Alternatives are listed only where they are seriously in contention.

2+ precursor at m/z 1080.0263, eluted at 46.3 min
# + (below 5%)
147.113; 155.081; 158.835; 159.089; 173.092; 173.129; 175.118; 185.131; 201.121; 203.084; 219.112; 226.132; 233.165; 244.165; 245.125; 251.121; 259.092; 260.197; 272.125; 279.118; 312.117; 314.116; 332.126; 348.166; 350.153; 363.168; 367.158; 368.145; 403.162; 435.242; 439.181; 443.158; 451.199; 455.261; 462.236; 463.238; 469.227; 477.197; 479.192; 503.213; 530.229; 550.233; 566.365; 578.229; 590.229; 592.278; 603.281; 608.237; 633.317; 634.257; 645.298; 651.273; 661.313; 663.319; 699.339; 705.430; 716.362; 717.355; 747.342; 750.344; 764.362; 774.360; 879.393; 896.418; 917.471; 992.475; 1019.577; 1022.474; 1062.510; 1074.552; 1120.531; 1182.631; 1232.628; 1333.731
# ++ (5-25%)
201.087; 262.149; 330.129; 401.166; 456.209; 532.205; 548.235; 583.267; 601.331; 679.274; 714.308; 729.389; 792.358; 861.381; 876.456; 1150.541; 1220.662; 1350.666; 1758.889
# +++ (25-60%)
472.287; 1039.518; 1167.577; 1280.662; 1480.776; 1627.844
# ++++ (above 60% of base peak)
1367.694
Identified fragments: a2 = 173.092, internal IS-28 = 173.129, y1 = 175.118, b2 = 201.087, internal IS = 201.121, internal AM = 203.084, y2-17 = 245.125, internal MF-28 = 251.121, internal EE = 259.092, y2 = 262.149, internal MF = 279.118, b3-18 = 312.117, internal EAM-18 = 314.116, b3 = 330.129, internal EAM = 332.126, internal AMF = 350.153, b4 = 401.166, y4-17 = 455.261, internal AMFI = 463.238, y4 = 472.287, internal EAMF = 479.192, b5 = 532.205, y5 = 601.331, b6 = 679.274, y6 = 729.389, a7 = 764.362, b7 = 792.358, b8-18 = 861.381, y7 = 876.456, b8 = 879.393, b9 = 992.475, y8 = 1039.518, b10 = 1120.531, y9-17 = 1150.541, y9 = 1167.577, y10 = 1280.662, y11-17 = 1350.666, y11 = 1367.694, y12 = 1480.776, y13 = 1627.844, y14 = 1758.889
Interpretation: AEEAMFISLQYFQEPISR [very strong]
Elemental formula: C98H147N23O30S
Share of listed intensity explained: 80%
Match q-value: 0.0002
Precursor neutral mass: 2158.038 Da

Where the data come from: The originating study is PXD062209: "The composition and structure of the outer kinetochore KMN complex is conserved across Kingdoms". The biological source of the sample is Arabidopsis thaliana. Sample conditions: material: cell suspension culture; extract: GSrhino affinity purification, on-bead digest. Proteins were cut into peptides with trypsin. Measurements were performed with Q Exactive as the instrument.